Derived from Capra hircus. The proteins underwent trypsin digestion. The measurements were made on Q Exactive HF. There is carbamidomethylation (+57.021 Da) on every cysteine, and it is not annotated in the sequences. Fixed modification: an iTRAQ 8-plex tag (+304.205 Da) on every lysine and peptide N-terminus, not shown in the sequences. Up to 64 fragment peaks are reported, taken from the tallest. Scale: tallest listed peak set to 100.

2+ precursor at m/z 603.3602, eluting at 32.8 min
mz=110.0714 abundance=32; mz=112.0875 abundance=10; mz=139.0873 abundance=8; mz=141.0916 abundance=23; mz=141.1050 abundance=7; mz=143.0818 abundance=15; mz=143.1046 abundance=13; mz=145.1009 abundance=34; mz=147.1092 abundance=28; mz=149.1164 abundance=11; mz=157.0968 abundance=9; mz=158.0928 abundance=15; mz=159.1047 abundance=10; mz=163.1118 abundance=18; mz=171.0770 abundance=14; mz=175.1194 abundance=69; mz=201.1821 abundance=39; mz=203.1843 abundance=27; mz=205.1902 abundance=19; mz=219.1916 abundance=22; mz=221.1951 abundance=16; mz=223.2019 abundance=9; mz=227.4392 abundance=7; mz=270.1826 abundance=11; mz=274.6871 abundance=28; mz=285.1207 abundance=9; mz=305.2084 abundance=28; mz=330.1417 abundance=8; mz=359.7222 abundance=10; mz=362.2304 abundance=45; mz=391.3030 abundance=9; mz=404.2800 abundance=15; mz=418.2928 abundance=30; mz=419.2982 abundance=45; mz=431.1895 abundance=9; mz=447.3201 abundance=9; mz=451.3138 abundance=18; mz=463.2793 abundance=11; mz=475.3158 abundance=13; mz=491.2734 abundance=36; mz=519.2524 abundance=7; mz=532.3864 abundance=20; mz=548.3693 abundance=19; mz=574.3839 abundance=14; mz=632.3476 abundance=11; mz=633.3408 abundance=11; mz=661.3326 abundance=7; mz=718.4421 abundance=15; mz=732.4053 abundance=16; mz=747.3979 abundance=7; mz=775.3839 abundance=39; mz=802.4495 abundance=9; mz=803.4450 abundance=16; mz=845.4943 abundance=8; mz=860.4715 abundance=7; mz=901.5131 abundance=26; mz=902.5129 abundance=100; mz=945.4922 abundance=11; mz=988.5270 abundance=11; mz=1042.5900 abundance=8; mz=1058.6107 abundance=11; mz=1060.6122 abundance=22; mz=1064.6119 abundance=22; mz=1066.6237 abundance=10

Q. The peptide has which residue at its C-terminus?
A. Arginine (R)

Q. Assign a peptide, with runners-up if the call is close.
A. GIVIATGDR - 98%

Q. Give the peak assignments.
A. {"imm(R-NH3)": 112.0875, "y1-NH3": 158.0928, "y1": 175.1194, "y3-NH3": 330.1417, "b1": 362.2304, "y4-NH3": 431.1895, "a2": 447.3201, "b2": 475.3158, "y5": 519.2524, "b3": 574.3839, "y6": 632.3476}

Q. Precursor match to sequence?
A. The mass error is -2.0 ppm, as the calculated m/z is 603.3614.

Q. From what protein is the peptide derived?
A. Sodium/potassium-transporting ATPase subunit alpha (ATP1A2, A0A452G963), residues 254 to 262 (not unique: other genes encoding it, 2).

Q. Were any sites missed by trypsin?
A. Zero missed sites.